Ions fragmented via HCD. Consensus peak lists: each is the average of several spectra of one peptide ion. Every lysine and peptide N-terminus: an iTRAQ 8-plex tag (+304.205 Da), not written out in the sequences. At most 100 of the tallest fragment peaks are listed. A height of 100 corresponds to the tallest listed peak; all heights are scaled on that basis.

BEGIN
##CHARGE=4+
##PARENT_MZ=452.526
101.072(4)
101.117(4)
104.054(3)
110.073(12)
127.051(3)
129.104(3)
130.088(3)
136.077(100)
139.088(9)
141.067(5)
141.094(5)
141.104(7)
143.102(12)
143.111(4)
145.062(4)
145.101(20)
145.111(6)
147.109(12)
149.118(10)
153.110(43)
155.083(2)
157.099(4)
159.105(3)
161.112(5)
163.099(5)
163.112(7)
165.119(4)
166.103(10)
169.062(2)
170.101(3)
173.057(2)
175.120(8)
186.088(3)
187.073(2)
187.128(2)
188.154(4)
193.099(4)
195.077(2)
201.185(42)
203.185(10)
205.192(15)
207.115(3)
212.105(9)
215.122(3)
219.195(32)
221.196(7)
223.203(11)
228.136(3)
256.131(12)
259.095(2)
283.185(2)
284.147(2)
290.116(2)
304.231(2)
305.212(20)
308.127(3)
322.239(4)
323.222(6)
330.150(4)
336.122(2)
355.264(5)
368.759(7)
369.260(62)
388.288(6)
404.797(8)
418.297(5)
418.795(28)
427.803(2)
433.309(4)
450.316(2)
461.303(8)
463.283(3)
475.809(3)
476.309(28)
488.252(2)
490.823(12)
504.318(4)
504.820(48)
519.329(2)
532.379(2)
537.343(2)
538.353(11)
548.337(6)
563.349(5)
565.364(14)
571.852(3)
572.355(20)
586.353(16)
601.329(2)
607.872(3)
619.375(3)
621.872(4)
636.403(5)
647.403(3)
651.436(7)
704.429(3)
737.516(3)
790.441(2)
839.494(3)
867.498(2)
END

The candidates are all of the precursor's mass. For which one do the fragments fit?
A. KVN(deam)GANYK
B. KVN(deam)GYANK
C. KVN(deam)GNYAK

Choice B, KVN(deam)GYANK. Match counts for b and y ions: 5 for A, 10 for B and 5 for C.

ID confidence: very high, 99%
Marked peaks:
| m/z | ion |
|---|---|
| 136.077 | Imm-Y |
| 283.185 | y2++ |
| 305.212 | cleaved tag |
| 336.122 | int. N(deam)GY |
| 369.260 | b1++ |
| 418.795 | b2++ |
| 433.309 | y1-H2O+ |
| 476.309 | b3++ |
| 504.820 | b4++ |
| 548.337 | y2-NH3+ |
| 565.364 | y2+ |
| 586.353 | b5++ |
| 619.375 | y3-NH3+ |
| 621.872 | b6++ |
| 636.403 | y3+ |
| 737.516 | b1+ |